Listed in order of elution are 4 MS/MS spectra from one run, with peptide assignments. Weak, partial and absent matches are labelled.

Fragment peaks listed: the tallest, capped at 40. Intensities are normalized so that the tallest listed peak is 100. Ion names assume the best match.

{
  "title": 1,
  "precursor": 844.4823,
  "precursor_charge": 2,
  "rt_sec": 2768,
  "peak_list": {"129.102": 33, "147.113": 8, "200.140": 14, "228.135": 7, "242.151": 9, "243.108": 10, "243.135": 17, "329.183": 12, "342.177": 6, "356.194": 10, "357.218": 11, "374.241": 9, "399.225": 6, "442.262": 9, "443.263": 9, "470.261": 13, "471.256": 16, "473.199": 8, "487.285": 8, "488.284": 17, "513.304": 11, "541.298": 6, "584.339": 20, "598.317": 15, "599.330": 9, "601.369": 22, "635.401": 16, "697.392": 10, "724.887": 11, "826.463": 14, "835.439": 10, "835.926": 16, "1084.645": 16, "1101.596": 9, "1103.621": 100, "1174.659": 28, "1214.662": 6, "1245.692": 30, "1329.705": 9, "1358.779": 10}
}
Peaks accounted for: [(635.401, "y5"), (1103.621, "y9"), (1174.659, "y10"), (1245.692, "y11"), (1358.779, "y12"), (200.140, "b2"), (329.183, "b3"), (442.262, "b4"), (513.304, "b5"), (584.339, "b6"), (243.135, "internal EI")]
Sequences that fit:
1. AKEIAAPELEPLHLR isolated at M+1 (prob. 90%)

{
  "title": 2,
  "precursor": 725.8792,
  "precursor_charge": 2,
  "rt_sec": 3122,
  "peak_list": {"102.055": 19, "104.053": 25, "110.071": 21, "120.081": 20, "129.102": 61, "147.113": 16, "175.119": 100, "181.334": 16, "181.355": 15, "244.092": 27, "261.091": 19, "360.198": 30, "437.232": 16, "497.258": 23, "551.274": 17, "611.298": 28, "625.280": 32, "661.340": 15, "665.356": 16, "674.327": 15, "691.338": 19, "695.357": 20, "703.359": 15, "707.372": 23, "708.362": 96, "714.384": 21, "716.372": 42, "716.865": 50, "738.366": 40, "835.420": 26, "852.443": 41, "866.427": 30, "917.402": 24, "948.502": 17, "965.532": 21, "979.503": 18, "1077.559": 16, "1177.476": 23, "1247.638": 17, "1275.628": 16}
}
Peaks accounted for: no ion series assigned
Sequences that fit: no reliable match

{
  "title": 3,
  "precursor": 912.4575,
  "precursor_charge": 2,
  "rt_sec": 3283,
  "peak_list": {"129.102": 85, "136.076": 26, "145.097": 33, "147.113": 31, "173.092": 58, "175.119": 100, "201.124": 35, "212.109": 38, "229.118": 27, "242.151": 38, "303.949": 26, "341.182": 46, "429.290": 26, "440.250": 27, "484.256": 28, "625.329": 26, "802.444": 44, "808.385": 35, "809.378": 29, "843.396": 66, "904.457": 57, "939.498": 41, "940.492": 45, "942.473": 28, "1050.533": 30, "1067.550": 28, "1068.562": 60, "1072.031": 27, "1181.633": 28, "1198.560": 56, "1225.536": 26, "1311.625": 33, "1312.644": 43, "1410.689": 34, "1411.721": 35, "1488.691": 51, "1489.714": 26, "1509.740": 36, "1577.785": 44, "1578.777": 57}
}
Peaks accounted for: no ion series assigned
Sequences that fit: unidentified

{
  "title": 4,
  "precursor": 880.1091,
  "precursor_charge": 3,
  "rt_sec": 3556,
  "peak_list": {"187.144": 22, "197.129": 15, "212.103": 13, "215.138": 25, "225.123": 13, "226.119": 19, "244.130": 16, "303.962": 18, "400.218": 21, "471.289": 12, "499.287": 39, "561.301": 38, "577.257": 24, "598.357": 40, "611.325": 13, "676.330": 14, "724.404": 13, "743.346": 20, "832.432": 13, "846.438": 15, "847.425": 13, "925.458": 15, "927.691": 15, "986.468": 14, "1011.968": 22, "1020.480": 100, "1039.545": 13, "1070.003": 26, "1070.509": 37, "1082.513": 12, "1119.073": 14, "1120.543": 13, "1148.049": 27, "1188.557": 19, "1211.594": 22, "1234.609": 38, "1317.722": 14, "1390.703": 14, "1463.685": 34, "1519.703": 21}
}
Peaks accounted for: no ion series assigned
Sequences that fit: none found

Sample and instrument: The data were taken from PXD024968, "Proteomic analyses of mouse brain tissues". This sample is of Mus musculus origin. Proteolytic enzyme: trypsin. MS2 spectra: HCD, acquired on Q Exactive HF.